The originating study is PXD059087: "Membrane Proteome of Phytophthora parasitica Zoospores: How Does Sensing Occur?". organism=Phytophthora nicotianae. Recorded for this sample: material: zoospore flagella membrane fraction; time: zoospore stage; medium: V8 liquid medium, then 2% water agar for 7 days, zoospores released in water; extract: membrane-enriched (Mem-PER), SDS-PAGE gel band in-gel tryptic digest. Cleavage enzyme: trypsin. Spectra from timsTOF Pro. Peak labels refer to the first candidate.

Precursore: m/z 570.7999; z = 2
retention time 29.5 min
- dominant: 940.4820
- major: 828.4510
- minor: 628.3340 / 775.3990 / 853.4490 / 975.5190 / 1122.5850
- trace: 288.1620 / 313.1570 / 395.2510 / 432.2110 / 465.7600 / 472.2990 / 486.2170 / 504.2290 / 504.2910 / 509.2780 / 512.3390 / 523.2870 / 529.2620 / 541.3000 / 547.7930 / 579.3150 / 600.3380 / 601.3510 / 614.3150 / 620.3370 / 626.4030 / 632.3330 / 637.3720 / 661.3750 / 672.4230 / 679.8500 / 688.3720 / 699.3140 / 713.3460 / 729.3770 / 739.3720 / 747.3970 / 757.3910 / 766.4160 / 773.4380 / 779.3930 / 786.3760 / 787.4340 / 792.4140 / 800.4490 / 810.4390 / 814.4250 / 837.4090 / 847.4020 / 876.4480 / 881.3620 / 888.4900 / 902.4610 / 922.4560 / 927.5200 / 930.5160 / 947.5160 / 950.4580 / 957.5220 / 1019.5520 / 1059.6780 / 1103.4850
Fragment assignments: 313.1570 y2 | 432.2110 SSEK internal | 486.2170 b5-H2O | 504.2290 b5 | 509.2780 y4 | 614.3150 b6-H2O | 632.3330 b6 | 637.3720 y5 | 729.3770 b7 | 766.4160 y6 | 800.4490 a8 | 810.4390 b8-H2O | 828.4510 b8 | 853.4490 y7 | 940.4820 y8 | 975.5190 b9
Best hit: SLSSEKPVFF, 99%
PTMs: none
Calculated monoisotopic mass: 1139.5863 Da
Share of listed intensity explained: 60%
Bonds covered: 8 of 9
Observed mass: 1139.585 Da
Termini: one end was not made by the enzyme